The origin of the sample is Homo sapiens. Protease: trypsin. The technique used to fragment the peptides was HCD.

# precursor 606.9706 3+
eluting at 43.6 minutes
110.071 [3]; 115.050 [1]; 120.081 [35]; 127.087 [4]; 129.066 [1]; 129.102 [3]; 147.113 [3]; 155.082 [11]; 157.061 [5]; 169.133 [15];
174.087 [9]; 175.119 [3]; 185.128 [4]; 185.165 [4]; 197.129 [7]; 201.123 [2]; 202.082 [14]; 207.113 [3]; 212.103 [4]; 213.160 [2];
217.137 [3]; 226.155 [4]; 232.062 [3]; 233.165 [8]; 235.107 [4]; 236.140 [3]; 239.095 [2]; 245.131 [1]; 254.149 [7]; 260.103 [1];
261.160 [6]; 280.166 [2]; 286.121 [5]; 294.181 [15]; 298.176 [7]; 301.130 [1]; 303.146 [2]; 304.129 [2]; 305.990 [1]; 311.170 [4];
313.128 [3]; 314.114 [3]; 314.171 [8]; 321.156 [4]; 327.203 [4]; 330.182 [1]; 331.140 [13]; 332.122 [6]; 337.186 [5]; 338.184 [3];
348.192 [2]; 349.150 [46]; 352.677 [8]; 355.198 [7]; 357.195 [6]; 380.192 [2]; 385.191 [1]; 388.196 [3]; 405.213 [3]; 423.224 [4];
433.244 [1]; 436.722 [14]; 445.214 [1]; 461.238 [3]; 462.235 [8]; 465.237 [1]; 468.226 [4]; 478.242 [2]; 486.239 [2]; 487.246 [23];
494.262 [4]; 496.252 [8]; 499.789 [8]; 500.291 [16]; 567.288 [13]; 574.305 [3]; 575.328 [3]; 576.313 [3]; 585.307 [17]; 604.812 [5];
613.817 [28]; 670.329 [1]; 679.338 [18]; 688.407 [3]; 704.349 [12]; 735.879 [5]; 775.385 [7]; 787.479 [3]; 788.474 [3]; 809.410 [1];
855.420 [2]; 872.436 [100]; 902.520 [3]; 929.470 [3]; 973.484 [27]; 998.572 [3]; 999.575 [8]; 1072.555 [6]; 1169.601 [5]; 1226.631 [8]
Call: NSFLMGPVTPAHAGTYR (confident)
Modified residues: none
Neutral mass: 1817.890 Da
Peak labels: 175.119 [y1+ +R], 338.184 [y2+ +Y], 496.252 [y4+ +GT], 567.288 [y5+ +A], 704.349 [y6+ +H], 352.677 [y6++], 775.385 [y7+ +A], 388.196 [y7++], 872.436 [y8+ +P], 436.722 [y8++], 973.484 [y9+ +T], 487.246 [y9++], 1072.555 [y10+ +V], 1169.601 [y11+ +P], 585.307 [y11++], 1226.631 [y12+ +G], 613.817 [y12++], 679.338 [y13++ +M], 735.879 [y14++ +L], 809.410 [y15++ +F], 202.082 [b2+ +NS], 349.150 [b3+ +F], 462.235 [b4+ +L], 478.242 [y4-H2O+], 604.812 [y12-H2O++], 670.329 [y13-H2O++], 331.140 [b3-H2O+], 332.122 [b3-NH3+], 174.087 [a2+], 321.156 [a3+], 127.087 [int(GP-CO)], 129.066 [int(AG)], 155.082 [int(GP)], 169.133 [int(PV-CO)], 197.129 [int(PV)], 201.123 [int(VT)], 207.113 [int(SF-CO)], 217.137 [int(LM-CO)], 233.165 [int(FL-CO)], 235.107 [int(SF)], 245.131 [int(LM)], 254.149 [int(GPV)], 261.160 [int(FL)], 280.166 [int(PVT-H2O)], 286.121 [int(MGP)], 298.176 [int(PVT)], 330.182 [int(SFL-H2O)], 348.192 [int(SFL)], 355.198 [int(GPVT)], 385.191 [int(MGPV)], 110.071 [immonium H], 120.081 [immonium F]